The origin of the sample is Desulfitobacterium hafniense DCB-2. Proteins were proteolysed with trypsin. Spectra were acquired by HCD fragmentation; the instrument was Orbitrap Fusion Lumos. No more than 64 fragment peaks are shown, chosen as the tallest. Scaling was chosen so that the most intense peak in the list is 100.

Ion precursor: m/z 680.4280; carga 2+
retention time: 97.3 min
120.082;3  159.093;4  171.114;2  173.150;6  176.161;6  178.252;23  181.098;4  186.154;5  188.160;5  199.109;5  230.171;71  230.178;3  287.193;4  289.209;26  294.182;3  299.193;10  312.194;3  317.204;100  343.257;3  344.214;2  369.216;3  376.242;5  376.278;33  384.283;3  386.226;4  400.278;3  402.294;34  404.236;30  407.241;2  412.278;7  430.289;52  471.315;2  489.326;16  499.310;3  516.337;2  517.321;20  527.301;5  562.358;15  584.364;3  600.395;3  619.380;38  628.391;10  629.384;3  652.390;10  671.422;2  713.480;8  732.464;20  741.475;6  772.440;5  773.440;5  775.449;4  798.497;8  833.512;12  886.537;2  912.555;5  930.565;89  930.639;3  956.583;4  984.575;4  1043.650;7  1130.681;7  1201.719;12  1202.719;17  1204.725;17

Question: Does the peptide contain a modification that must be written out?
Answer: The answer is yes: a TMT 6/10/11-plex tag on the N-terminus and a TMT 6/10/11-plex tag on K8.

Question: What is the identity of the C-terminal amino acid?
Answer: It is lysine (K).

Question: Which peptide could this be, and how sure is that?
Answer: (+229.16)-SIPTLGWK(+229.16)
Estimated probability: 99%
Other possibilities: n/a

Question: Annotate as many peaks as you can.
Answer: 159.093 [W immonium], 171.114 [int. LG], 181.098 [int. PT-H2O], 199.109 [int. PT], 230.171 [tag ion], 289.209 [a1], 294.182 [int. IPT-H2O], 312.194 [int. IPT], 317.204 [b1], 369.216 [int. PTLG], 376.278 [y1], 402.294 [a2], 412.278 [b2-H2O], 430.289 [b2], 562.358 [y2], 600.395 [a4], 619.380 [y3], 628.391 [b4], 671.422 [prec-H2O^2], 713.480 [a5], 732.464 [y4], 741.475 [b5], 798.497 [b6], 833.512 [y5], 912.555 [y6-H2O], 930.565 [y6], 956.583 [a7], 984.575 [b7], 1043.650 [y7]